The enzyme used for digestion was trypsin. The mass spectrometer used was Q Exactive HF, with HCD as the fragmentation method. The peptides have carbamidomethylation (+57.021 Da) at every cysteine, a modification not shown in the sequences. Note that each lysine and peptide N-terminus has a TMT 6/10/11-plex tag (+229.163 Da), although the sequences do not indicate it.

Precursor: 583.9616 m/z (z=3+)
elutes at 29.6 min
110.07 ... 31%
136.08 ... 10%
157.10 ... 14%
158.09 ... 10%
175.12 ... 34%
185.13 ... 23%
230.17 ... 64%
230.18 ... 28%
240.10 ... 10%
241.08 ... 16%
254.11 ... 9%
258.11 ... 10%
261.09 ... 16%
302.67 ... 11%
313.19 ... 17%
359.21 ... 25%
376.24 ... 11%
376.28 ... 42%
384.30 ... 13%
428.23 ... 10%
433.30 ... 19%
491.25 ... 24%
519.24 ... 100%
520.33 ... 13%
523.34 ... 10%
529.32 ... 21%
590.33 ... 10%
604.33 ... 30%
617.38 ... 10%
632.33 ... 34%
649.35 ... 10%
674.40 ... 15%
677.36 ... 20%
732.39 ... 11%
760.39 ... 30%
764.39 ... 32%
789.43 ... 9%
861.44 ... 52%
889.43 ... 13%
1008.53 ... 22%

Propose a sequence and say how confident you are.
#1 ECIQEPSSVSQTR: 0.99

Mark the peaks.
158.09 = y1-NH3, 175.12 = y1, 230.17 = intact tag, 240.10 = int QE-H2O, 258.11 = int QE, 359.21 = b1, 491.25 = y4, 519.24 = b2, 590.33 = y5, 604.33 = a3, 632.33 = b3, 677.36 = y6, 732.39 = a4, 760.39 = b4, 764.39 = y7, 861.44 = y8, 889.43 = b5

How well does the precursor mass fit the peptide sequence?
The error is +3.6 ppm relative to the theoretical m/z of 583.9595.

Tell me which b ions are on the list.
b1, b2, b3, b4 and b5.